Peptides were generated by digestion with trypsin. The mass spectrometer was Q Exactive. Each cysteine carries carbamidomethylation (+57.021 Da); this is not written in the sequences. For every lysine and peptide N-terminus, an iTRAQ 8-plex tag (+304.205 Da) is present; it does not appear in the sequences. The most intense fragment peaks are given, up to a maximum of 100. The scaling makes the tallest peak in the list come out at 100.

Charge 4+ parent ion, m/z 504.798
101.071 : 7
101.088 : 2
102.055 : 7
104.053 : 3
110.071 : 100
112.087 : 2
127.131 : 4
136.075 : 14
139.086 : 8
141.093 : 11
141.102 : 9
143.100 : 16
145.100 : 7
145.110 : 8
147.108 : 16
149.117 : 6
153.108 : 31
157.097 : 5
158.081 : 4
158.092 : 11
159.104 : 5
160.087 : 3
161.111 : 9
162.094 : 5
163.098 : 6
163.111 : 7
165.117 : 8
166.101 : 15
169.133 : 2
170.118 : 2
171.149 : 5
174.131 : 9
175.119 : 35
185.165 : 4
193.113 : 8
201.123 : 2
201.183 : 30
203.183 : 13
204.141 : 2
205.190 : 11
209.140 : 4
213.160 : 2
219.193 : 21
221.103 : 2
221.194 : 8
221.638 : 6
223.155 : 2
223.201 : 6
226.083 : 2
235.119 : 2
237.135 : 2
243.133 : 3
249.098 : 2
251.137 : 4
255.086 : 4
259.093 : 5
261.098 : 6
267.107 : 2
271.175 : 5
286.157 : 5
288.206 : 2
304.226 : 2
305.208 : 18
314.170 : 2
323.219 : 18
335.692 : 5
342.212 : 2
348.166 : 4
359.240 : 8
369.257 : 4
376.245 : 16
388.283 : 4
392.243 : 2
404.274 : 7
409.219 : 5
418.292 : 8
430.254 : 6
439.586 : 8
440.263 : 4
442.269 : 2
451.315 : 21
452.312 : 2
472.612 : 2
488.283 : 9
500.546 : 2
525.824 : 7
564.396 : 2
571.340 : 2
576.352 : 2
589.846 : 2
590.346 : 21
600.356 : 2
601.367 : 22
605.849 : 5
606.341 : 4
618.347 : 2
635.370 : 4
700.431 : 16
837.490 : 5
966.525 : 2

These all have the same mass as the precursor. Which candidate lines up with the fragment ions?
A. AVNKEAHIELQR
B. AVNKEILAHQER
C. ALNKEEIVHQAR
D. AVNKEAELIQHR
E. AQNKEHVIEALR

Best fit: E
The number of matched b and y ions is 2 for A, 2 for B, 2 for C, 2 for D and 14 for E.

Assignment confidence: 0.99
Fragment annotation: {"110.071": "Imm-H", "175.119": "y1", "601.367": "y5", "590.346": "b5^2", "376.245": "b1", "700.431": "y6", "158.092": "y1-NH3", "488.283": "y4", "439.586": "b6^3", "359.240": "y3", "525.824": "b4^2", "101.071": "Imm-Q", "102.055": "Imm-E", "837.490": "y7", "271.175": "y2-NH3", "112.087": "Imm-R-NH3", "618.347": "b3", "500.546": "precursor-NH3^4", "314.170": "internal-IEA", "288.206": "y2", "342.212": "y3-NH3", "966.525": "y8", "472.612": "b7^3"}